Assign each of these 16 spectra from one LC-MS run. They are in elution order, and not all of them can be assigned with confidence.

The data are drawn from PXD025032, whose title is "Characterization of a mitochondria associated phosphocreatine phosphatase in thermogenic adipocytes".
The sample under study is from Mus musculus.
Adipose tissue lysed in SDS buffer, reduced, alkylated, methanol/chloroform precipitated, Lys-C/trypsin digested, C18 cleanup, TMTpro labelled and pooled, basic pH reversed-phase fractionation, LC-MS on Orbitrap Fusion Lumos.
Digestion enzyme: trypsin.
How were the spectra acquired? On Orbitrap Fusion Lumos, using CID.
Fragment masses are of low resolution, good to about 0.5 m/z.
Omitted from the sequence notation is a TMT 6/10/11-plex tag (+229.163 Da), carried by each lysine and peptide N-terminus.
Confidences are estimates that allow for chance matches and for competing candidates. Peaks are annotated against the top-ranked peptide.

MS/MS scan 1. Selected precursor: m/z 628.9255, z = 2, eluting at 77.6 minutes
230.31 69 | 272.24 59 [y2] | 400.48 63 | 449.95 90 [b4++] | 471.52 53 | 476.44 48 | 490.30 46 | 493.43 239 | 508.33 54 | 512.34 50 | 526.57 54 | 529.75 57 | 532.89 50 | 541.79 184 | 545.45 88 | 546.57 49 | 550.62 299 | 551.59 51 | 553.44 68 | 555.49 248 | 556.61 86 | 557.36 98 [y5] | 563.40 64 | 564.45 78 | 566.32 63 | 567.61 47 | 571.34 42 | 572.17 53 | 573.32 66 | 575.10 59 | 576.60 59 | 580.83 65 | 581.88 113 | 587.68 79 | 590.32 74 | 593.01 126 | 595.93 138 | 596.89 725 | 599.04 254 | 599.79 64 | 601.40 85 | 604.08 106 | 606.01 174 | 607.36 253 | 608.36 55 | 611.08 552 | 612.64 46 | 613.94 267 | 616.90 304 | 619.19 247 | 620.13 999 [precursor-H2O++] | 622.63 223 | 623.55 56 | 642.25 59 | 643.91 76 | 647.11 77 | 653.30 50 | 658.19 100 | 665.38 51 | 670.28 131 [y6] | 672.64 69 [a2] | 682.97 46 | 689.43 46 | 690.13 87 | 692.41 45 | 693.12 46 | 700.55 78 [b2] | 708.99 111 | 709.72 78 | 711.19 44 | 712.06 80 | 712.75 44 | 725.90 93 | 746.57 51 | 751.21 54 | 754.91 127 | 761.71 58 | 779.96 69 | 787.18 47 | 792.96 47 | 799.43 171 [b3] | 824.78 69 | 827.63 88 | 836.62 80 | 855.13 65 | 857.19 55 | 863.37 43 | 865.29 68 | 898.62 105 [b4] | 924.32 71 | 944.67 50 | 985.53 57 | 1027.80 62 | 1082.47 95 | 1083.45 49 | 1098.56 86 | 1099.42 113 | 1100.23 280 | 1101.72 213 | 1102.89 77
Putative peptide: KLVVSPR, very likely
Mods: only the fixed ones | Theoretical neutral mass: 1255.8382 Da | Intensity explained: 16% | Residues whose order the peaks leave open: P6-R7

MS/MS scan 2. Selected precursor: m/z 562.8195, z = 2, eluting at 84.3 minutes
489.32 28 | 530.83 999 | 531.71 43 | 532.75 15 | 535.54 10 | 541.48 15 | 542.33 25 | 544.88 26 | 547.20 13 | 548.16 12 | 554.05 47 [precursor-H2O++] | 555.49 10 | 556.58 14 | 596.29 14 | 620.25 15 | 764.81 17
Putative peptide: M(+15.99)LPTYVR, toss-up

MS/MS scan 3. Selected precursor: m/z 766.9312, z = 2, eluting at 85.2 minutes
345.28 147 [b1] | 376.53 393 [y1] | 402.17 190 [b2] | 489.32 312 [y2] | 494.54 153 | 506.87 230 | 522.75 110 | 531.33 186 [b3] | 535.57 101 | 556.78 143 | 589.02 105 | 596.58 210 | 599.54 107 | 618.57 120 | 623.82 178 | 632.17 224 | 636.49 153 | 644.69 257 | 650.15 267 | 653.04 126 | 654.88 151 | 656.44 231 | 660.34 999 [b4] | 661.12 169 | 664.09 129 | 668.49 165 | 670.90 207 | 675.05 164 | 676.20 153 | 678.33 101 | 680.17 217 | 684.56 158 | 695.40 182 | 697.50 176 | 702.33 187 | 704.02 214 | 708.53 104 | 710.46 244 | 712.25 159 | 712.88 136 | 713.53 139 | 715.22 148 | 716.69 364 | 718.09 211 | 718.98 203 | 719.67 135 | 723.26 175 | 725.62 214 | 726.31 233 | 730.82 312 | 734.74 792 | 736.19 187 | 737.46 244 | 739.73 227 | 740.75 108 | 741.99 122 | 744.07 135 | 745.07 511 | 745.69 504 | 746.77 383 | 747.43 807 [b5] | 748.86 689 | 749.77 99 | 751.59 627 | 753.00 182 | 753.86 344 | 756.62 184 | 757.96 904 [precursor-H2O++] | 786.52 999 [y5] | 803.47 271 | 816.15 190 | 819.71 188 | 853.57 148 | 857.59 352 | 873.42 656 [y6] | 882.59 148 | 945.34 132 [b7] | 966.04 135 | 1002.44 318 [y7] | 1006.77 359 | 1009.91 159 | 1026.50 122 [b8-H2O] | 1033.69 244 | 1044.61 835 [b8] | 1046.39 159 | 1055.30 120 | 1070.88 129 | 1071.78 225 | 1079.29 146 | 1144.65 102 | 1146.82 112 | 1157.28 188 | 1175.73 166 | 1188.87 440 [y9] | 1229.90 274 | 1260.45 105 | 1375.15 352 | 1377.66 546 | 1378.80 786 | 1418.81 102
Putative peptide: DGEESPTVLK, near certain
Mods: only the fixed ones | Theoretical neutral mass: 1531.8499 Da | Intensity explained: 28% | Protein: Organic cation/carnitine transporter 2 (Slc22a5, Q9Z0E8) | Species: Mus musculus | Residues whose order the peaks leave open: P6-T7

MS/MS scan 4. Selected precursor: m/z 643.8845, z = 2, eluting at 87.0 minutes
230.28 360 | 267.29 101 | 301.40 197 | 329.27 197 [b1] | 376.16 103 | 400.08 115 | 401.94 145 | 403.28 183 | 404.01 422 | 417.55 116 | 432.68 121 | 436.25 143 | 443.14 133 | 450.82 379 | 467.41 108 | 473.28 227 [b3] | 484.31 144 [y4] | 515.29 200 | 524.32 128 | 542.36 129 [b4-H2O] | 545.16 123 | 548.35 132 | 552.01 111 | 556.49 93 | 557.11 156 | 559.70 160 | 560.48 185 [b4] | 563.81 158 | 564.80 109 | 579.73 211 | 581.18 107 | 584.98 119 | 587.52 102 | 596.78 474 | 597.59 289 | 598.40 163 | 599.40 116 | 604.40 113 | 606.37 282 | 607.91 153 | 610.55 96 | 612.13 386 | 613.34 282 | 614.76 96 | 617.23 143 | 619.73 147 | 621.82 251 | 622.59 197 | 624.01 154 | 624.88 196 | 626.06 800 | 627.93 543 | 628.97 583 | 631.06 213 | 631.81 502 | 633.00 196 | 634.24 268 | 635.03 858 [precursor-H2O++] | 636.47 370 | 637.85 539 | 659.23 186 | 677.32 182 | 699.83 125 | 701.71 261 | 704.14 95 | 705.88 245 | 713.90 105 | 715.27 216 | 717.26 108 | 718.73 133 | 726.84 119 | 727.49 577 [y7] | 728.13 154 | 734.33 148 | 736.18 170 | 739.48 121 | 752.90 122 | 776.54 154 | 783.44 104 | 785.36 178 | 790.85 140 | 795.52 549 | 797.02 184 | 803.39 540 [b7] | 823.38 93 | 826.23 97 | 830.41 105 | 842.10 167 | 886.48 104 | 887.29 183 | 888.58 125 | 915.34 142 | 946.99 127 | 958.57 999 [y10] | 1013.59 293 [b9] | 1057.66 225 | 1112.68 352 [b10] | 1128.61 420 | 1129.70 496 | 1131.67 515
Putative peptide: VGSSVGSPIVR, near certain
Mods: only the fixed ones | Theoretical neutral mass: 1285.7557 Da | Intensity explained: 19% | Protein: Transmembrane protein 79 (Tmem79, Q9D709) | Species: Mus musculus | Residues whose order the peaks leave open: G2-S3, V5-S7, P8-I9

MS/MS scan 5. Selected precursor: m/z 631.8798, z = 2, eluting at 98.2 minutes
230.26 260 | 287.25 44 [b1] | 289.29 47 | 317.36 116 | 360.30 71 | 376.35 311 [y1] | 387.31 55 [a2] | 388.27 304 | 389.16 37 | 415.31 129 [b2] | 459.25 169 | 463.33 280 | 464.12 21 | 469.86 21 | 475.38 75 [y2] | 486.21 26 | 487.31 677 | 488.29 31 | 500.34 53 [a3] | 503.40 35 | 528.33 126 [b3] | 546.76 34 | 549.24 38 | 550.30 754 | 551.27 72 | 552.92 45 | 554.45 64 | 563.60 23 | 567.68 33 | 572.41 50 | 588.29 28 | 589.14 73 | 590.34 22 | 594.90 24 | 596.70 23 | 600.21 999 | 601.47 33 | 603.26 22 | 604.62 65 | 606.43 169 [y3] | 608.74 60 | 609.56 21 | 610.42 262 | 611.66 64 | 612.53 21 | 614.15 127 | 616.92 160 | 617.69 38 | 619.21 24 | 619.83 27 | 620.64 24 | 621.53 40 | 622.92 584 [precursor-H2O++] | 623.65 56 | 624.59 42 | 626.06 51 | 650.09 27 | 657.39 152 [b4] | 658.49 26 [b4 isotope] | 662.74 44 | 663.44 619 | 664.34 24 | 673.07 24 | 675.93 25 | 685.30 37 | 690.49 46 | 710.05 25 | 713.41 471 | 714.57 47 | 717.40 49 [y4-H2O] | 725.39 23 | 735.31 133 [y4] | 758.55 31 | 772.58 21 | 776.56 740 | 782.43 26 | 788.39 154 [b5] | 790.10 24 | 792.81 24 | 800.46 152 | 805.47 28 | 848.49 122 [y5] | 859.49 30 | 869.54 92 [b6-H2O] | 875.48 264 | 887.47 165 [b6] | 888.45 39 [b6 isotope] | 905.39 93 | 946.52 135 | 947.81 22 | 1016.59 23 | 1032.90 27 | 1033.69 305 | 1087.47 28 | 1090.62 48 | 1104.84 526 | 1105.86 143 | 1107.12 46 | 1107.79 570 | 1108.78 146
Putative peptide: GQLEMVK, near certain
Mods: only the fixed ones | Theoretical neutral mass: 1261.7470 Da | Intensity explained: 19% | Protein: Glycerol-3-phosphate acyltransferase 1, mitochondrial (Gpam, Q61586) | Species: Mus musculus | Residues whose order the peaks leave open: none

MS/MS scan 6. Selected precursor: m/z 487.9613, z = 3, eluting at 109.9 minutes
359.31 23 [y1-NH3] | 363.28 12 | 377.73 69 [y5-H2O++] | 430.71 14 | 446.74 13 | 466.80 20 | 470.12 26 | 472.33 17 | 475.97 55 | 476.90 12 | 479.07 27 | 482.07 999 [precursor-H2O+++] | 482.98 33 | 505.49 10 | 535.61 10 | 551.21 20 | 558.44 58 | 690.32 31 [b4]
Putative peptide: LEAFAVPEK, very likely
Mods: only the fixed ones | Theoretical neutral mass: 1460.8645 Da | Intensity explained: 77% | Protein: E3 ubiquitin-protein ligase MSL2 (Msl2, Q69ZF8) | Species: Mus musculus | Residues whose order the peaks leave open: L1-F4, A5-K9

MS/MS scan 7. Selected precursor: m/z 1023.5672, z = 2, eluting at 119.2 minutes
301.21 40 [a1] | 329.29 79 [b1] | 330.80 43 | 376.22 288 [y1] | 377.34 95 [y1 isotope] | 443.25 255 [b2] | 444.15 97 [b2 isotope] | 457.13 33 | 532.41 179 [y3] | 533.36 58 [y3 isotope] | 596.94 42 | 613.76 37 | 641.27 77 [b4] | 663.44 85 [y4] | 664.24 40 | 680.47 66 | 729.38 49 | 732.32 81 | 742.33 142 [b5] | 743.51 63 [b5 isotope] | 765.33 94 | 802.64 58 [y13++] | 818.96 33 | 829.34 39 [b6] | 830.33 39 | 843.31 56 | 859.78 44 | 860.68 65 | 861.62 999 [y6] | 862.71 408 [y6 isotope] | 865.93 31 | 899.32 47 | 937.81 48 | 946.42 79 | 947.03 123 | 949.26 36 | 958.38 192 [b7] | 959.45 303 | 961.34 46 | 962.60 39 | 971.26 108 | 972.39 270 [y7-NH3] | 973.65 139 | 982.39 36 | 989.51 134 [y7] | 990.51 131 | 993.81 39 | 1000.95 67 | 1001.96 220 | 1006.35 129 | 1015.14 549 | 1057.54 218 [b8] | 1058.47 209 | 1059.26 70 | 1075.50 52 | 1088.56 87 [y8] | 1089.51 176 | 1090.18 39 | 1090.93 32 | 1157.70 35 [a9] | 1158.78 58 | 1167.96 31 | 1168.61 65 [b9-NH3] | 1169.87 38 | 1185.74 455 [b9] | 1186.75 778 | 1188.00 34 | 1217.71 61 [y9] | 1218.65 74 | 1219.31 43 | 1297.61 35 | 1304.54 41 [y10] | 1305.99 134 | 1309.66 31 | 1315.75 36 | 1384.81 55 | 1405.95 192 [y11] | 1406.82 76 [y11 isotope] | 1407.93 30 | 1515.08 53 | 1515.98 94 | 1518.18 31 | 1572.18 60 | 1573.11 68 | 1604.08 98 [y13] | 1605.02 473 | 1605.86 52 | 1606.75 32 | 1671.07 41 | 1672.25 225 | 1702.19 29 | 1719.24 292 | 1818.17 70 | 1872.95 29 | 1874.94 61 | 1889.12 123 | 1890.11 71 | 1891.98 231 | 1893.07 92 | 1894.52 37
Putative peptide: VNPTTSEVQPTMGVK, near certain
Mods: only the fixed ones | Theoretical neutral mass: 2045.1233 Da | Intensity explained: 41% | Protein: Mitochondrial brown fat uncoupling protein 1 (Ucp1, P12242) | Species: Mus musculus | Residues whose order the peaks leave open: P3-T4, P10-T11, G13-V14

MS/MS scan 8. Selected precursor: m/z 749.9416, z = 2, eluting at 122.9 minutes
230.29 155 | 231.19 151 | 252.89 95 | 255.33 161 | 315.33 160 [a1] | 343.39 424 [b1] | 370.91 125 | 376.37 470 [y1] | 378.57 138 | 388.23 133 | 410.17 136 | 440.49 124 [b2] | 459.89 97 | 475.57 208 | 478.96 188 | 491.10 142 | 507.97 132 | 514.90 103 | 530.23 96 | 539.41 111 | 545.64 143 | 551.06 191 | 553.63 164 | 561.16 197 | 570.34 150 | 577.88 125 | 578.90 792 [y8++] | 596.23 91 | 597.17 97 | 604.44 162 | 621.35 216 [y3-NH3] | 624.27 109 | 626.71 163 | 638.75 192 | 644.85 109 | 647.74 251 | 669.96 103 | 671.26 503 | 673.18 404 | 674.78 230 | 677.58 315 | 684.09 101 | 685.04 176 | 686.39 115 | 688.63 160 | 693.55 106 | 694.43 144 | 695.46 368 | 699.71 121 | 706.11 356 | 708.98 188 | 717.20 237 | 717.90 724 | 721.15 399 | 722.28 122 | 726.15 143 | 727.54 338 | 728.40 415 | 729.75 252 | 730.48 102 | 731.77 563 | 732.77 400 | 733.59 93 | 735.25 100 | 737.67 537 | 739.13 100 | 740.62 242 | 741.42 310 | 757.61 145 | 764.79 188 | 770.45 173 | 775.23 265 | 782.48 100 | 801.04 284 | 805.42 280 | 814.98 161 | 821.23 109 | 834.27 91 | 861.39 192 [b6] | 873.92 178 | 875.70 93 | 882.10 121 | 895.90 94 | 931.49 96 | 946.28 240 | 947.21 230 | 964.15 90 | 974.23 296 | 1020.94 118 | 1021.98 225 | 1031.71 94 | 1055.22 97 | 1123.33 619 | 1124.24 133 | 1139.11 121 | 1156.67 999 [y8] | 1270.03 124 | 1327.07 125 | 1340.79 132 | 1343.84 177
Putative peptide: LPIGNHFDK, near certain
Mods: only the fixed ones | Theoretical neutral mass: 1497.8709 Da | Intensity explained: 16% | Protein: NADH dehydrogenase [ubiquinone] 1 alpha subcomplex assembly factor 4 (Ndufaf4, Q9D1H6) | Species: Mus musculus | Residues whose order the peaks leave open: I3-H6, F7-D8

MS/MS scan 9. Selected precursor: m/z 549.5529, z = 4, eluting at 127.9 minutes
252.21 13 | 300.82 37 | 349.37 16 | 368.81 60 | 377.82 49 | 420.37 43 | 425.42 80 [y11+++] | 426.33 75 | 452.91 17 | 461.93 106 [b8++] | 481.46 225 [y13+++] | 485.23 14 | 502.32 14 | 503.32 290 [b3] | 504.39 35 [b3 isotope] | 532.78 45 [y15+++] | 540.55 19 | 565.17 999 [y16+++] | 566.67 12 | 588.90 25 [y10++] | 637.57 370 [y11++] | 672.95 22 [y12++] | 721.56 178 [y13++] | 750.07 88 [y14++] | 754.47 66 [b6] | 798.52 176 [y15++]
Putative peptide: SSVPPGPAPPLQFHPQGPR, very likely
Mods: only the fixed ones | Theoretical neutral mass: 2194.1850 Da | Intensity explained: 88% | Protein: Amine oxidase [copper-containing] 3 (Aoc3, O70423) | Species: Mus musculus | Residues whose order the peaks leave open: S1-V3, P10-R19

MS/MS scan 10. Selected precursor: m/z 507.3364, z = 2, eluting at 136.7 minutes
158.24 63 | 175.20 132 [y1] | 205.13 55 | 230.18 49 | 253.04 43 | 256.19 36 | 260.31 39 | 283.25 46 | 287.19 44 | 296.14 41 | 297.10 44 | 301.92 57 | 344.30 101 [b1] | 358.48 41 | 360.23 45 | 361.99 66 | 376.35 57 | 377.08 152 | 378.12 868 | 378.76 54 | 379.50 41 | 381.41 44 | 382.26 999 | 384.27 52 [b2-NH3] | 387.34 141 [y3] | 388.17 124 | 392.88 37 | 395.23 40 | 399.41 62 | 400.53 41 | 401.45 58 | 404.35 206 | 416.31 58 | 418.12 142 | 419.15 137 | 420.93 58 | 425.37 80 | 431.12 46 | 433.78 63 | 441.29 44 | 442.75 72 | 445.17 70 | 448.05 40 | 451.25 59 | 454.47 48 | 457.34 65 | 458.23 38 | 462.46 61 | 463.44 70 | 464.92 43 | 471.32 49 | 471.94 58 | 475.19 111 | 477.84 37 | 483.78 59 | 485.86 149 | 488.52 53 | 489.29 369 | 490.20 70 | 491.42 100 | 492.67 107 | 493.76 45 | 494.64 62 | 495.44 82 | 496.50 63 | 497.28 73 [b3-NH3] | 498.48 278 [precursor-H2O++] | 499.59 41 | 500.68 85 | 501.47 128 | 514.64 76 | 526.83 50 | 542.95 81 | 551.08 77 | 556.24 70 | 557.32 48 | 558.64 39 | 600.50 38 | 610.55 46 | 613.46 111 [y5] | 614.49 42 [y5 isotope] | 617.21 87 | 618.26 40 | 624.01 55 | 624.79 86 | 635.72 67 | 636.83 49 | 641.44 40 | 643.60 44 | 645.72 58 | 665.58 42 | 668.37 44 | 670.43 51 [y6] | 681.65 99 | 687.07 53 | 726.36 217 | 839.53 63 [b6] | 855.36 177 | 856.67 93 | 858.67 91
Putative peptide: NGLLVIR, likely

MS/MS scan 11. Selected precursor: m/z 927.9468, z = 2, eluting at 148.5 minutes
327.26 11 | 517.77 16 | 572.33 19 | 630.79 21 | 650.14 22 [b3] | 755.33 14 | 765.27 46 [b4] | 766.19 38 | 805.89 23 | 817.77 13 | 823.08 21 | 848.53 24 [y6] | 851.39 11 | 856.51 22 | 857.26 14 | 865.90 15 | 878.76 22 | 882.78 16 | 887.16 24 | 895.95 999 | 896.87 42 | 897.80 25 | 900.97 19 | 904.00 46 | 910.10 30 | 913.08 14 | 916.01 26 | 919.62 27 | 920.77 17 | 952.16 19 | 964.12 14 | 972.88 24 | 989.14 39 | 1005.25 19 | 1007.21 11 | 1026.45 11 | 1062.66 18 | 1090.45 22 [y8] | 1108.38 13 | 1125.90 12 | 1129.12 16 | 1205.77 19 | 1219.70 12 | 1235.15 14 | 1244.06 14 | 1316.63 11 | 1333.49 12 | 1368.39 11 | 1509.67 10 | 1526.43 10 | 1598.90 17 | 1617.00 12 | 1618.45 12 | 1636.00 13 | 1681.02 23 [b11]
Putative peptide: EYQDIEEM(+15.99)IFHR, very likely
Mods: oxidation on M8 | Theoretical neutral mass: 1853.8821 Da | Intensity explained: 7% | Protein: Amine oxidase [copper-containing] 3 (Aoc3, O70423) | Species: Mus musculus | Residues whose order the peaks leave open: E1-Q3, I5-E6, E7-H11

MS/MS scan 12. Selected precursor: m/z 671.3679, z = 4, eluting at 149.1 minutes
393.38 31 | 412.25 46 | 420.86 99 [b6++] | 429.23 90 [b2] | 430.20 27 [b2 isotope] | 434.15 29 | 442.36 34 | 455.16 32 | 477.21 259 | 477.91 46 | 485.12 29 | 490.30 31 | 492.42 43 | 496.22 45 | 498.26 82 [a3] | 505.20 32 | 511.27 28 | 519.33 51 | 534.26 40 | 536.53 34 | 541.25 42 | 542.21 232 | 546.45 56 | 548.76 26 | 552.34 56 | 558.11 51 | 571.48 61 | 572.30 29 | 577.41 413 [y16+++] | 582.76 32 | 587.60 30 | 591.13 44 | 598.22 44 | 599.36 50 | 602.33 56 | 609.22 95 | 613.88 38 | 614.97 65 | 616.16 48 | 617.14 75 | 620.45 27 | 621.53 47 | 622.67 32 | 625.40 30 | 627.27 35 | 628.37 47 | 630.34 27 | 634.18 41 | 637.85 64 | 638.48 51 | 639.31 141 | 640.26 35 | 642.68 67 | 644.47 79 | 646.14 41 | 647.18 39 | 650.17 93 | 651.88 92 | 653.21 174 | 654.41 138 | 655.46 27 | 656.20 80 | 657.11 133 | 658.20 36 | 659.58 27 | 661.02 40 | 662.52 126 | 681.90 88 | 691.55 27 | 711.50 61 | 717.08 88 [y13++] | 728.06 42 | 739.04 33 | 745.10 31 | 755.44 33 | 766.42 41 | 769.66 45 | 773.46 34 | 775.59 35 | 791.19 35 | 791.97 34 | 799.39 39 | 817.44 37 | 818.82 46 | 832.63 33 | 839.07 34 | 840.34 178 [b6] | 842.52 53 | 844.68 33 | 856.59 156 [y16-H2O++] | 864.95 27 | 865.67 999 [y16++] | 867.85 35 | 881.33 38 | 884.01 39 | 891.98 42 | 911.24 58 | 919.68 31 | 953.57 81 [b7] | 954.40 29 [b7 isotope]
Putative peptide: QAPGQELPTVAPILNAHQPSTQR, very likely
Mods: only the fixed ones | Theoretical neutral mass: 2681.4452 Da | Intensity explained: 32% | Protein: Integrin alpha-7 (Itga7, Q61738) | Species: Mus musculus | Residues whose order the peaks leave open: Q1-A2, P3-E6, P8-V10, A11-R23

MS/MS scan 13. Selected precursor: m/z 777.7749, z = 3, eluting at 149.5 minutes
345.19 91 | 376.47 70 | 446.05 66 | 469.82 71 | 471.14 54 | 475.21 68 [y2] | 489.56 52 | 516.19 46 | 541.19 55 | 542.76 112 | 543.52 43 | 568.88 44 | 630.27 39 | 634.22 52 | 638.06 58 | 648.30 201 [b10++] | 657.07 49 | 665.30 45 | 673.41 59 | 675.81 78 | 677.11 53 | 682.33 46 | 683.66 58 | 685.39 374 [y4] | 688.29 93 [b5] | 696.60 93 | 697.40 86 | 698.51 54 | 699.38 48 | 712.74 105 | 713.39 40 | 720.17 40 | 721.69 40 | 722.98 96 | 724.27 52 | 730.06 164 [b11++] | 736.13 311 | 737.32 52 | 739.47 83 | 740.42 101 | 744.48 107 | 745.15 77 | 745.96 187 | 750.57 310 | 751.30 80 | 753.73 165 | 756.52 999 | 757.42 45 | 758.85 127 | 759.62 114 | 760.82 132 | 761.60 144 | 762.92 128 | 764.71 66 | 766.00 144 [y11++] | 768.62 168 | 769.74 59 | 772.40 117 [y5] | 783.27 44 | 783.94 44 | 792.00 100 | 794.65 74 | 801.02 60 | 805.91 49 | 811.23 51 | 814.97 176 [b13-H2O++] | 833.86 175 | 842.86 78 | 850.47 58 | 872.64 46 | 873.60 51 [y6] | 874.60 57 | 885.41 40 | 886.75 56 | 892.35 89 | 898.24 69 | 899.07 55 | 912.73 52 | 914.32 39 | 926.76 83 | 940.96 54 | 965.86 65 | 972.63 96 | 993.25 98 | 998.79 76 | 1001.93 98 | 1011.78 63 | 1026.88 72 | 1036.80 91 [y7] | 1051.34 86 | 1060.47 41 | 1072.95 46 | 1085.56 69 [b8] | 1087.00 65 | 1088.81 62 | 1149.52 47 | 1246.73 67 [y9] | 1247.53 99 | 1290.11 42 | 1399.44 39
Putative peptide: SSQGVLHM(+15.99)PLYTSPIVK, near certain
Mods: oxidation on M8 | Theoretical neutral mass: 2330.3074 Da | Intensity explained: 17% | Protein: Hormone-sensitive lipase (Lipe, P54310) | Species: Mus musculus | Residues whose order the peaks leave open: S1-V5, H7-M8, P9-L10, P14-I15, V16-K17

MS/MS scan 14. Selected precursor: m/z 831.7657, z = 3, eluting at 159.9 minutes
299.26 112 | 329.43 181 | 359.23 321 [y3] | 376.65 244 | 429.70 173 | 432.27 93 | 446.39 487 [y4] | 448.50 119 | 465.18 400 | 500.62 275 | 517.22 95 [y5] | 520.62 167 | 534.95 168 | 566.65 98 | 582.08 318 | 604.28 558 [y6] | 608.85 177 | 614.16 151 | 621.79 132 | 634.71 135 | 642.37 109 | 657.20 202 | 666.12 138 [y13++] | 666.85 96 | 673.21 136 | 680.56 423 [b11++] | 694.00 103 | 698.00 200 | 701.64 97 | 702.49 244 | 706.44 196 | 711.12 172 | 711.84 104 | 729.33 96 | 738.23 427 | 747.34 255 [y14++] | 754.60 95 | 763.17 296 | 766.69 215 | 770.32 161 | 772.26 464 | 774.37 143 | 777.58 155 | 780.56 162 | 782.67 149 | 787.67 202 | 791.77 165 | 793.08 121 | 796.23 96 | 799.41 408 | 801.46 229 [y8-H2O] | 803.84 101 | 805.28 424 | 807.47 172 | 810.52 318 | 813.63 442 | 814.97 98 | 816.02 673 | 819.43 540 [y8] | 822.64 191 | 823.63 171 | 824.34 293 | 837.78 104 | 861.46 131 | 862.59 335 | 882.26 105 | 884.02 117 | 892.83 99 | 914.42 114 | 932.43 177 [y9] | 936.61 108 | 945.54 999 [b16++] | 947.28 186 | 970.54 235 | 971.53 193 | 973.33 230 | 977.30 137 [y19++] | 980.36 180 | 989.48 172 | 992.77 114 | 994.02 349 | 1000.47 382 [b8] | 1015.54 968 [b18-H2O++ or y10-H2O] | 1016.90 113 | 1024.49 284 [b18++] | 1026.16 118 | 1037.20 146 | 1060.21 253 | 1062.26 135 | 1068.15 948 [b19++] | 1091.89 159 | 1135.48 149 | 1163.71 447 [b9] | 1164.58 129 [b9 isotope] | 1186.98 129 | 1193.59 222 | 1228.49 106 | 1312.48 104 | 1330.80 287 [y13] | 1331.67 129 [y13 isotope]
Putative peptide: VPDGIM(+15.99)AAYPVTTLQSSASPSR, near certain
Mods: oxidation on M6 | Theoretical neutral mass: 2492.2784 Da | Intensity explained: 34% | Protein: Hormone-sensitive lipase (Lipe, P54310) | Species: Mus musculus | Residues whose order the peaks leave open: V1-D3, G4-A8, P10-V11, Q15-S16, P20-R22

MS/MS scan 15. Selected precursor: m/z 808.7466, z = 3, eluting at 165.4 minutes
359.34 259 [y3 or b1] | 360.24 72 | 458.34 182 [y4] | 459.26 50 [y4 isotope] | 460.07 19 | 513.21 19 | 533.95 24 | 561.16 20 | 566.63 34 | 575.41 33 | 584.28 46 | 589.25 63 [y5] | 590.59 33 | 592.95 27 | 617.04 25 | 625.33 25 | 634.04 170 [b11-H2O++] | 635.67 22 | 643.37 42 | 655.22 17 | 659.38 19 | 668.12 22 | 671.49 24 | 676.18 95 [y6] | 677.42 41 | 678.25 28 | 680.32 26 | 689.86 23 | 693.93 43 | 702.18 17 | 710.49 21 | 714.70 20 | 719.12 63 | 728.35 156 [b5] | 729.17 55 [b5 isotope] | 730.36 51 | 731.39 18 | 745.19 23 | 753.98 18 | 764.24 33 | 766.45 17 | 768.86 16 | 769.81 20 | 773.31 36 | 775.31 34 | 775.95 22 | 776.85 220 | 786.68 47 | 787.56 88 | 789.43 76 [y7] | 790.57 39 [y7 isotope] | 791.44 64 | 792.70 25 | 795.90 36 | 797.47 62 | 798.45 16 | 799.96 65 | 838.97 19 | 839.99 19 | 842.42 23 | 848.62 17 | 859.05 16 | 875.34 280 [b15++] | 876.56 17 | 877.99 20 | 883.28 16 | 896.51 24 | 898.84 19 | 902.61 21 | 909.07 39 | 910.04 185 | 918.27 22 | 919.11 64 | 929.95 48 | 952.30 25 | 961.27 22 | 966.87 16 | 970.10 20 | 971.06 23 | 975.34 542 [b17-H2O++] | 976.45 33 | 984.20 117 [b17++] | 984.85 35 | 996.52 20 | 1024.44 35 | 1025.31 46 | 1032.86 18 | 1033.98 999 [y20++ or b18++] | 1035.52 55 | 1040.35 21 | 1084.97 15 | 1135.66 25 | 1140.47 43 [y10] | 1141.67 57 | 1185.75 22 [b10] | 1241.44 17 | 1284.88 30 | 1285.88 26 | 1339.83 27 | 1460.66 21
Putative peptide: EPGSQPGTTTVTSYLSMVPSR, near certain
Mods: only the fixed ones | Theoretical neutral mass: 2423.2205 Da | Intensity explained: 52% | Protein: Cd155 (Pvr, Q91WP1) | Species: Mus musculus | Residues whose order the peaks leave open: E1-Q5, P6-T10, T12-Y14, V18-R21

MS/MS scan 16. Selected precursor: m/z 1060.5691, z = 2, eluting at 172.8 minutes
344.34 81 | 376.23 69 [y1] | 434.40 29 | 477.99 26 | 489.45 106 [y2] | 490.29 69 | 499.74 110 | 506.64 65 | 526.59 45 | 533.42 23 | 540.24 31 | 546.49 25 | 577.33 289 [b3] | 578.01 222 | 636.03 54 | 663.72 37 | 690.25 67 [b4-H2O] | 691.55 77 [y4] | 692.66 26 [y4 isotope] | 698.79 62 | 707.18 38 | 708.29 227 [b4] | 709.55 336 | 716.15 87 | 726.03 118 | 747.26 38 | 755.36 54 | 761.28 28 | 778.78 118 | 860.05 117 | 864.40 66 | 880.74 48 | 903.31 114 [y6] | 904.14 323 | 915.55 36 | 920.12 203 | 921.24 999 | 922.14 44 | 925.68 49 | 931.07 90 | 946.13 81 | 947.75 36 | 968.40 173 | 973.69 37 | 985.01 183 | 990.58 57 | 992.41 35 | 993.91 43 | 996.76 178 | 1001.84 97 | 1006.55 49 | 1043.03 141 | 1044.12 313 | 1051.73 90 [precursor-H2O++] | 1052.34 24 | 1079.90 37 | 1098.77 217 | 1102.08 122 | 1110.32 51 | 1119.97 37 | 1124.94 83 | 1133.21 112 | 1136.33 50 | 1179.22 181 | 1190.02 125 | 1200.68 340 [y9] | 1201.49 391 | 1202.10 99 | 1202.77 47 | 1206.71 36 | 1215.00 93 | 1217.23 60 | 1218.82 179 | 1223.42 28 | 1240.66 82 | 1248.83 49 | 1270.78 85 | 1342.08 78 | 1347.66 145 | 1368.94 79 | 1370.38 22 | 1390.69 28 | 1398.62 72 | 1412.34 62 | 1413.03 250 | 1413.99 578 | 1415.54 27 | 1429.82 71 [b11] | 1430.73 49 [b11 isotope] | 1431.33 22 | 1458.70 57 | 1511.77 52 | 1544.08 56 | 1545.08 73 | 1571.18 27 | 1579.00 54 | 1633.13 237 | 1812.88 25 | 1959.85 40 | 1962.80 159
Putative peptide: IYAMPDPTVPDSDIK, very likely
Mods: only the fixed ones | Theoretical neutral mass: 2119.1277 Da | Intensity explained: 14% | Protein: Estrogen-related receptor gamma (Esrrg, P62509) | Species: Mus musculus | Residues whose order the peaks leave open: I1-A3, P5-D6, P7-V9, P10-D11, S12-D13